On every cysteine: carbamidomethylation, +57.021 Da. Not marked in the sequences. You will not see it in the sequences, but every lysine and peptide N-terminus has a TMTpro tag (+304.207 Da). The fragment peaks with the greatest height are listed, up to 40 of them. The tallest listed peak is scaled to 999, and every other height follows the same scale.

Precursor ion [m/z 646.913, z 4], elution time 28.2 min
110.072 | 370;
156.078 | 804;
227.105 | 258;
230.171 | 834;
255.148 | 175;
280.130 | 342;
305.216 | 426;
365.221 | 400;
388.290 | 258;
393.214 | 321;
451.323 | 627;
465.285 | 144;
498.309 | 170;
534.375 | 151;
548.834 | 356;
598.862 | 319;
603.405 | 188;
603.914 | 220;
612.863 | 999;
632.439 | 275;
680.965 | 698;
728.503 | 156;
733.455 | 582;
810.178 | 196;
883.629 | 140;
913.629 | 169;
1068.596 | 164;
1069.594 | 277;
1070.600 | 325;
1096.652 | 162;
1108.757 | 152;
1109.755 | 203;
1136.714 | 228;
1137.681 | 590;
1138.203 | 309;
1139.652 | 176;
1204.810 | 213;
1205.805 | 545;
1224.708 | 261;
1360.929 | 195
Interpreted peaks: y1 +K 451.323; y2 +K 883.629; y4++ +AL 534.375; y6++ +PV 632.439; y7 +P 1360.929; y7++ 680.965; b3++ +KEE 498.309; b4 +T 1096.652; b4++ 548.834; b5 +Q 1224.708; b5++ 612.863; PPVA internal 365.221; cleaved tag 305.216
Top candidate: KEETQPPVALKK - very strong
Mods: only the fixed ones; Theoretical neutral mass: 2583.6106 Da; Explained intensity: 36%; Bonds covered: 7 of 11; Measured neutral mass: 2583.623 Da; Order not shown by the fragments: K1-E3, P7-V8, A9-L10

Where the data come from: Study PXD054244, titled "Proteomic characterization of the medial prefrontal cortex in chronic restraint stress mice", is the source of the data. The material is from Mus musculus. Sample conditions: material: medial prefrontal cortex. Digestion: trypsin. Mass spectrometer: Orbitrap Fusion Lumos.